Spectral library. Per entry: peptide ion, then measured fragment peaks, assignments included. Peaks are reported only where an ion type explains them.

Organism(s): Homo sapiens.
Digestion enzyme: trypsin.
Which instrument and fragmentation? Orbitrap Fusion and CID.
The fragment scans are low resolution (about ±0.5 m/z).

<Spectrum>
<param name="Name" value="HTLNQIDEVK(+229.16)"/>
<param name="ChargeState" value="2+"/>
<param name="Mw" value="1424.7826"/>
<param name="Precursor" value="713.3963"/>
<mzs>704.48 376.23 1187.54 604.31 719.39 1050.40 1074.55 822.32 832.41 475.30 594.23 239.00 689.38 960.52 951.36 1270.67 707.30 577.12 1288.65 815.47 1032.50</mzs>
<intensities>100 25 23 23 18 17 16 15 13 9 8 6 6 6 5 5 4 4 4 3 3</intensities>
<annotation>"prec-H2O++" "y1" "y8" "y3" "y4" "b9" "y7" "b7" "y5" "y2" "b5" "b2" "b6-H2O" "y6" "b8" "y9-H2O" "b6" "b5-NH3" "y9" "y5-NH3" "b9-H2O"</annotation>
</Spectrum>
Estimated probability: 0.99

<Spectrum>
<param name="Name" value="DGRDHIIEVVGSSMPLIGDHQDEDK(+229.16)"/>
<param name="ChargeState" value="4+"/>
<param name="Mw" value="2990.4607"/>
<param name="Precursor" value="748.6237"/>
<mzs>929.59 518.22 567.78 468.85 979.07 901.05 596.52 857.59 813.86 674.27 639.99 920.66 643.46 376.28 910.65 735.37 1000.41 1035.50 694.29 807.41 620.32 1093.12 936.34 1172.45 1036.52</mzs>
<intensities>100 48 33 31 28 27 25 20 18 16 13 12 10 6 5 5 5 5 4 4 3 3 3 2 2</intensities>
<annotation>"y15++" "b9++" "b10++" "b8++" "y16++" "y14++" "b11++" "y13++" "y12++" "b13-H2O++" "b12++" "y15-H2O++" "y9++" "y1" "b17++" "y4" "y6" "b9" "b6" "b7" "y3" "y18++" "b8" "y8" "b9 13C"</annotation>
</Spectrum>
Estimated probability: 0.99

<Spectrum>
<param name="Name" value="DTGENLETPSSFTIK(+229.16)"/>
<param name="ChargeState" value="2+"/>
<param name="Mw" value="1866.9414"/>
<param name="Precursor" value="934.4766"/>
<mzs>1008.56 1109.54 860.31 1238.58 842.33 759.28 925.50 630.16 1009.56 376.15 590.38 1492.57 1110.45 1351.71 741.24 1474.54 613.12 894.37 1278.48 489.26 1239.56 737.38 824.47 1131.42 1220.58 612.18 1260.47 911.54</mzs>
<intensities>100 51 40 26 19 18 13 11 11 11 9 9 9 8 8 7 5 5 5 4 4 4 4 4 4 4 3 3</intensities>
<annotation>"y7" "y8" "b8" "y9" "b8-H2O" "b7" "prec-H2O++" "b6" "y7 13C" "y1" "y3" "b14" "y8 13C" "y10" "b7-H2O" "b14-H2O" "b6-NH3" "y6-NH3" "b12" "y2" "y9 13C" "y4" "y5" "b11" "y9-H2O" "b6-H2O" "b12-H2O" "y6"</annotation>
</Spectrum>
Estimated probability: 0.99